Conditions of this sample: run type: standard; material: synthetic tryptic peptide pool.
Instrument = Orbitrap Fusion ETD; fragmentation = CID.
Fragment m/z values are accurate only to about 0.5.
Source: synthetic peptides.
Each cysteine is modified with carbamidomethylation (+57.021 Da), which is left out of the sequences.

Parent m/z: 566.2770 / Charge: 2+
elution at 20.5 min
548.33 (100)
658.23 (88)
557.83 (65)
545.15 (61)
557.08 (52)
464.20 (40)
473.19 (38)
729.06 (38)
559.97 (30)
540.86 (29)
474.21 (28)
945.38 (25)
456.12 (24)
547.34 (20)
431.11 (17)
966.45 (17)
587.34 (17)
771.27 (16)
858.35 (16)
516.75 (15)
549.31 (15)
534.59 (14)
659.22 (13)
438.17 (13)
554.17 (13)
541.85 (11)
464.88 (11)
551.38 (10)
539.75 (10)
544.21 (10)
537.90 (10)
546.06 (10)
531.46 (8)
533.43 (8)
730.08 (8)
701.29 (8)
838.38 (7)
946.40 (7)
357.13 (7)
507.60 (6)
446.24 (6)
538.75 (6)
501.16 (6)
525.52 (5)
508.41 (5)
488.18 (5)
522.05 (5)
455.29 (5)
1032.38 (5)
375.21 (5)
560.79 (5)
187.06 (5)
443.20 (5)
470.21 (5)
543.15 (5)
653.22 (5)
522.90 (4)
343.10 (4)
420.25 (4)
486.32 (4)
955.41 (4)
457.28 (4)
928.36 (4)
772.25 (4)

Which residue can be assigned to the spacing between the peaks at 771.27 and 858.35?
It works out to 87.08, which fits serine (S) (residue mass 87.03).

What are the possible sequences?
VSSSLINHQM[+15.9949]
Estimated confidence: high

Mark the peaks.
187.06 -> b2 | 343.10 -> b4-H2O | 431.11 -> y3 | 446.24 -> a5 | 456.12 -> b5-H2O | 457.28 -> b5-H2O iso1 | 464.20 -> y8-H2O 2+ | 473.19 -> y8 2+ | 474.21 -> b5 | 516.75 -> y9 2+ | 545.15 -> y4 | 546.06 -> y4 iso1 | 557.08 -> precursor-H2O 2+ | 587.34 -> b6 | 658.23 -> y5 | 659.22 -> y5 iso1 | 701.29 -> b7 | 771.27 -> y6 | 772.25 -> y6 iso1 | 838.38 -> b8 | 858.35 -> y7 | 928.36 -> y8-NH3 | 945.38 -> y8 | 946.40 -> y8 iso1 | 966.45 -> b9 | 1032.38 -> y9

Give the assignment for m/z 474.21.
The ion b5 accounts for m/z 474.21: the first 5 residues (VSSSL), charge 1+.